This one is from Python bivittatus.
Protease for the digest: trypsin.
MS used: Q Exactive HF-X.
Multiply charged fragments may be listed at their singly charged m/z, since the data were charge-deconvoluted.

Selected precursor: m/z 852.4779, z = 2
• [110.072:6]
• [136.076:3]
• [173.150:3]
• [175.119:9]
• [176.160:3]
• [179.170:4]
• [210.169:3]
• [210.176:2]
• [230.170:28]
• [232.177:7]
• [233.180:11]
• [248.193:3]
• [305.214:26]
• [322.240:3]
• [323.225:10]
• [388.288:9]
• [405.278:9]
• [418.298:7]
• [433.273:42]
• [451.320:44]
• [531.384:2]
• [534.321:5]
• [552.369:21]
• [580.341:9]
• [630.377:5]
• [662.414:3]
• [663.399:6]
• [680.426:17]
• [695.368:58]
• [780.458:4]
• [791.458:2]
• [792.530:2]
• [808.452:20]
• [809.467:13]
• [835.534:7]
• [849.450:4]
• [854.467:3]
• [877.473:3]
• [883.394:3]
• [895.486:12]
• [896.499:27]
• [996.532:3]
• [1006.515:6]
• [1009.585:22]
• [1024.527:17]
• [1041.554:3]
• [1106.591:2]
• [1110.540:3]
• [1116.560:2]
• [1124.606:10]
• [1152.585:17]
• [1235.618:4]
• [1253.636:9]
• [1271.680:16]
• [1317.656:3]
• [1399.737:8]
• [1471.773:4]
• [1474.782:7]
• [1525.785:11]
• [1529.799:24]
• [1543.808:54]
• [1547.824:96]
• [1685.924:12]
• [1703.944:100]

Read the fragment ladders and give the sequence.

At charge 2+, a precursor m/z of 852.4779 gives a neutral mass of 1702.941 Da.

y series | from C-terminus | start H2O + H+ (19.018):
y1 451.320: +432.302 = K(+304.21)
y2 552.369: +101.049 = T
y3 680.426: +128.057 = Q
y4 809.467: +129.041 = E
y5 896.499: +87.032 = S
y6 1009.585: +113.086 = L/I
y7 1124.606: +115.021 = D
y8 1271.680: +147.074 = F
The whole peptide (MH+) lies 432.27 above the last y ion, matching Q with the terminal +304.21

Start at 1.007 (a proton) and follow the b series from the N-terminus:
b1 433.273: +432.266 = Q with the terminal +304.21
b2 580.341: +147.068 = F
b3 695.368: +115.027 = D
b4 808.452: +113.084 = L/I
b5 895.486: +87.034 = S
b6 1024.527: +129.041 = E
b7 1152.585: +128.058 = Q
b8 1253.636: +101.051 = T
Subtract the last b ion from the whole peptide (MH+, less water): 432.30 = K(+304.21)

Matched peptide: (+304.21)-QFDLSEQTK(+304.21). Calculated mass: 1702.939 Da. Caveat: nothing in these steps tells L from I.

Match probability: 99%
Fragment annotation:
parent	1703.944
b3	695.368
y1	451.320
b1	433.273
y5	896.499
tag ion	305.214
y6	1009.585
y2	552.369
b4	808.452
y3	680.426
b6	1024.527
b7	1152.585
y8	1271.680
y4	809.467
b5	895.486
y7	1124.606
b8	1253.636
a1	405.278
b2	580.341
y3-NH3	663.399
b6-H2O	1006.515
b8-H2O	1235.618
a4	780.458
a6	996.532
y3-H2O	662.414
b5-H2O	877.473
y7-H2O	1106.591
y4-H2O	791.458